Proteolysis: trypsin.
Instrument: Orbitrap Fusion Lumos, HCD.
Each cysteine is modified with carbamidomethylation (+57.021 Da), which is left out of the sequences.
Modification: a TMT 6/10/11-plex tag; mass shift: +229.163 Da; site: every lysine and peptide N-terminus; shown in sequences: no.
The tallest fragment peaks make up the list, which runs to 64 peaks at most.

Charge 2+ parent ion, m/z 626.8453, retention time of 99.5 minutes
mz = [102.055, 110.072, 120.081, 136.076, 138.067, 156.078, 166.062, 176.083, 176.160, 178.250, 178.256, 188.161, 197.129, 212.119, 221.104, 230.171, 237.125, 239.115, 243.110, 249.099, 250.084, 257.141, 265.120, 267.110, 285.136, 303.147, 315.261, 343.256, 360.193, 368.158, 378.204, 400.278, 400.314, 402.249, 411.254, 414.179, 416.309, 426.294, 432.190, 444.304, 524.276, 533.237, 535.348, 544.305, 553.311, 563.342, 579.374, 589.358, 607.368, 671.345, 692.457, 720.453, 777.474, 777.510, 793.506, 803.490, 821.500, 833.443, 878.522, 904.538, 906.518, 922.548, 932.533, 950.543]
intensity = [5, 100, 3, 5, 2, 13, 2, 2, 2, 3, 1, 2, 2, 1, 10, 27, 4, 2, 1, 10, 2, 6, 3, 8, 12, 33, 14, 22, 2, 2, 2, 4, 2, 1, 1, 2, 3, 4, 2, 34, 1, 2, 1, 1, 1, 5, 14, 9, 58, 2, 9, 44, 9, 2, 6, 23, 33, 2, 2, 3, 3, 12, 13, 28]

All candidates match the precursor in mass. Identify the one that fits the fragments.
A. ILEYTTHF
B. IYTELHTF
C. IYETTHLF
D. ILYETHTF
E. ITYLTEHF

The answer is E. Series b and y, matched ions: 4 for A, 3 for B, 2 for C, 2 for D and 10 for E.

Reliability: 99%
Peak labels: 303.147 y2 +HF, 432.190 y3 +E, 533.237 y4 +T, 343.256 b1 +I, 444.304 b2 +T, 607.368 b3 +Y, 720.453 b4 +L, 821.500 b5 +T, 950.543 b6 +E, 544.305 b7(2+) +H, 285.136 y2-H2O, 414.179 y3-H2O, 426.294 b2-H2O, 589.358 b3-H2O, 803.490 b5-H2O, 932.533 b6-H2O, 315.261 a1, 416.309 a2, 579.374 a3, 692.457 a4, 793.506 a5, 922.548 a6, 237.125 int TY-CO, 239.115 int EH-CO, 249.099 int EH-H2O, 265.120 int TY, 267.110 int EH, 360.193 int TYL-H2O, 368.158 int TEH, 378.204 int TYL, 102.055 imm E, 110.072 imm H, 120.081 imm F, 136.076 imm Y, 230.171 tag ion